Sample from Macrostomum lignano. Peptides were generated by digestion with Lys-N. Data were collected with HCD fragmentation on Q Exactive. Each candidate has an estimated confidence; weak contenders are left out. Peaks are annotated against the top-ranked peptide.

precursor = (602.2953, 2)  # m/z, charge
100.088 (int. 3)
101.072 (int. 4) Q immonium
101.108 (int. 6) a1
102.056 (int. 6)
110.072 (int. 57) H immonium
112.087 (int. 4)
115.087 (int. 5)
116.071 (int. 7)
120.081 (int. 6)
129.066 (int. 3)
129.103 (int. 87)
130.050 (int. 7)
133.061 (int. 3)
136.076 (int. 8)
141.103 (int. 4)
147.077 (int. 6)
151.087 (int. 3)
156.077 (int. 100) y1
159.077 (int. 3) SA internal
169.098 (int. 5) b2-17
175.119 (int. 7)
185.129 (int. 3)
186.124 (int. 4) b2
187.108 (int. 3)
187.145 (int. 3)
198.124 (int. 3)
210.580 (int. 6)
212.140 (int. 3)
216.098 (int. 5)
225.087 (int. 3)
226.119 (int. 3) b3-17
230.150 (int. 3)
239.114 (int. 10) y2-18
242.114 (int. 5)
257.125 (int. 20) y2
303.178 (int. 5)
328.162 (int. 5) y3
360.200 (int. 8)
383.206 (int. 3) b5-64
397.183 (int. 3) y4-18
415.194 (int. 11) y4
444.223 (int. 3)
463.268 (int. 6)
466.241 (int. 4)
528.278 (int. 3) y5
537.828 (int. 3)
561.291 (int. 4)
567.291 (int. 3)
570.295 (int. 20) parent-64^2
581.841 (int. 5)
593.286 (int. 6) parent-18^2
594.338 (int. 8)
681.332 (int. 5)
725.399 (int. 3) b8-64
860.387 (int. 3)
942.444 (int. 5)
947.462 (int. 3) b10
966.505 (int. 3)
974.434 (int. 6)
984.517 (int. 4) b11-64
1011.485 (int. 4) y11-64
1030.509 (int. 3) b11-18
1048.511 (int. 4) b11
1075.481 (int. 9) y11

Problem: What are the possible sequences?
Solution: KGGGM[Oxidation]QTISATH
ID confidence: 99%

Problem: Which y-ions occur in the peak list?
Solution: y1, y2, y3, y4, y5 and y11.

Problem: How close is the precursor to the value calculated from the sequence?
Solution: The m/z should be 602.2930 in theory, so the error is +3.9 ppm.

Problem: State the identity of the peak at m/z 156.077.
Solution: That peak, m/z 156.077, is y1: the last residue (H), charge 1+.

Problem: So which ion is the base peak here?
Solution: The peak at m/z 156.077 is y1: the last residue (H), charge 1+.